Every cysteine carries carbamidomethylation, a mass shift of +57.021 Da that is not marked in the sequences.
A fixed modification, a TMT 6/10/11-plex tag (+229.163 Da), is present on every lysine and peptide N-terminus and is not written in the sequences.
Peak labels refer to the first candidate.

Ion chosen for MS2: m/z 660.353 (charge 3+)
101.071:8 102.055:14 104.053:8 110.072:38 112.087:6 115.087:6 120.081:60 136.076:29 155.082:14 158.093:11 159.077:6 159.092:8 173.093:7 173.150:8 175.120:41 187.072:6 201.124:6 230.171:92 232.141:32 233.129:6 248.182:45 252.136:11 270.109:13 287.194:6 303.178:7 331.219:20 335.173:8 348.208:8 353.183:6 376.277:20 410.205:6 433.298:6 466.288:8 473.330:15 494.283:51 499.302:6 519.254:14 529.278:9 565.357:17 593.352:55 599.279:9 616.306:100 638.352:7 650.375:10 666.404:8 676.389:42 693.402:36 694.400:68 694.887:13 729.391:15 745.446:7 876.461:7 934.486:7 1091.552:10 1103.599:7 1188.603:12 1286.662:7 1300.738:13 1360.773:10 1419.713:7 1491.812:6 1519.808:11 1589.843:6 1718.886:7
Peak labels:
m/z 175.120: y1
m/z 519.254: y5
m/z 616.306: y6
m/z 729.391: y7
m/z 876.461: y8
m/z 1091.552: y11
m/z 1188.603: y12
m/z 331.219: b1
m/z 494.283: b2
m/z 593.352: b3
m/z 694.400: b4
m/z 1103.599: b9
m/z 158.093: y1-NH3
m/z 599.279: y6-NH3
m/z 676.389: b4-H2O
m/z 466.288: a2
m/z 565.357: a3
m/z 666.404: a4
m/z 155.082: internal PG
m/z 159.077: internal GT
m/z 173.093: internal TA
m/z 201.124: internal VT
m/z 252.136: internal PPG
m/z 270.109: internal PGD
m/z 353.183: internal TPPG
m/z 410.205: internal PPGTG
m/z 112.087: imm R-NH3
m/z 120.081: imm F
m/z 136.076: imm Y
m/z 230.171: tag ion
Match: TYVTPPGTGFLPGDTAR
Estimated probability: 99%
Theoretical neutral mass: 1978.0363 Da
Matched intensity: 65%
Backbone bonds with an ion: 11 of 16
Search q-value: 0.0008
Source protein: tRNA N6-adenosine threonylcarbamoyltransferase (OSGEP, Q9NPF4)
Position in protein: 31-47
Order not shown by the fragments: G7-G9, G13-A16

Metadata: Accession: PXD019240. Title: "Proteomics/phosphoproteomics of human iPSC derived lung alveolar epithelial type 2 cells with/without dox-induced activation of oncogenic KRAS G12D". The sample derives from Homo sapiens. Protein digestion was performed with trypsin. Measured on Q Exactive HF-X. These are deconvoluted peaks, so an ion of higher charge, the precursor included, can appear at its 1+ m/z.